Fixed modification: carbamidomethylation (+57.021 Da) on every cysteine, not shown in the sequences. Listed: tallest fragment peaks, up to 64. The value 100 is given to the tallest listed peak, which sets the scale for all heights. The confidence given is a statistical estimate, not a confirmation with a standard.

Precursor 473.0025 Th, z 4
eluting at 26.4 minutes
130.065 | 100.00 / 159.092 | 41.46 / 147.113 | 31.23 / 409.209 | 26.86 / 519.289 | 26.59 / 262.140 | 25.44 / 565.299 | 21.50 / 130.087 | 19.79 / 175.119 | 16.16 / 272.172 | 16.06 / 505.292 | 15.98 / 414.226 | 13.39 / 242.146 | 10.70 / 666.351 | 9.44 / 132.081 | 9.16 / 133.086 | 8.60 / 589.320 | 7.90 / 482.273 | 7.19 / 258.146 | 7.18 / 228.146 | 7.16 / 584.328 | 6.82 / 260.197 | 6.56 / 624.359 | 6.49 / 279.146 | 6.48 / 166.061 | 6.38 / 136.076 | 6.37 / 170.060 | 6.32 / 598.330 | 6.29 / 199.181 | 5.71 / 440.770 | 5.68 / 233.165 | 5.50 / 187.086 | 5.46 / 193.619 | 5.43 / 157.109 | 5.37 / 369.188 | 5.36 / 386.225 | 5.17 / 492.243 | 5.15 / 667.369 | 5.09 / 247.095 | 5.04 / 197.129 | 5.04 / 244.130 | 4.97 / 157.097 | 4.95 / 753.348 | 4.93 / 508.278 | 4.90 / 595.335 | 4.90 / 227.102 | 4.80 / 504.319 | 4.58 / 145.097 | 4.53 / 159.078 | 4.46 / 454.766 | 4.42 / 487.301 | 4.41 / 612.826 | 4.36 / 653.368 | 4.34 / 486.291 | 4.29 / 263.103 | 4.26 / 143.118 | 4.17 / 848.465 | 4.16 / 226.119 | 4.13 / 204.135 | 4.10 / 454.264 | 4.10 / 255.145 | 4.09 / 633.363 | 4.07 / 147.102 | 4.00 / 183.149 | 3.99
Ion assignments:
- y(1) +K, 147.113
- y(2) +D, 262.140
- y(3) +F, 409.209
- y(4) +V, 508.278
- y(5) +G, 565.299
- y(6) +T, 666.351
- b(2) +RA, 228.146
- b(3) +W, 414.226
- b(5) +PI, 624.359
- b(7)++ +RQ, 454.766
- b(8)++ +E, 519.289
- y(1)-NH3, 130.087
- y(2)-H2O, 244.130
- internal TGV, 258.146
- imm W, 159.092
Rank 1: RAWPIRQEWTGVFDK
Conf.: confident, 99%
Next best: none found
Modifications: none; Calculated monoisotopic mass: 1887.9744 Da; Precursor error: +3.4 ppm; Matched intensity: 39%; Bond coverage: 11 of 14; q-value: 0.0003; Protein match: ATP synthase gamma chain (atpG, A0A0K2G6Y5); Protein positions: 129-143; Species: Nitrospira moscoviensis; Observed mass: 1887.981 Da; Residues the ladder does not order: R1-A2, P4-I5, R6-Q7

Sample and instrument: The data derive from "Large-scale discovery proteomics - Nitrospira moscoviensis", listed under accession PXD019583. The sample comes from Nitrospira moscoviensis. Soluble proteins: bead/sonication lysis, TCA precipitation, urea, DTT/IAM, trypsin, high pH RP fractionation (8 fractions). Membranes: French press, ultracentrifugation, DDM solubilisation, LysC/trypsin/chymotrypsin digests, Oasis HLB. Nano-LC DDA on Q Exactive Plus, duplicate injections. Sample details: strain: M-1; genome: NZ_CP011801.1; material: cells; medium: NOB mineral salts medium with nitrite; setting: membrane bioreactor, steady state; extract: membrane protein fraction (DDM solubilised). The proteins underwent trypsin digestion.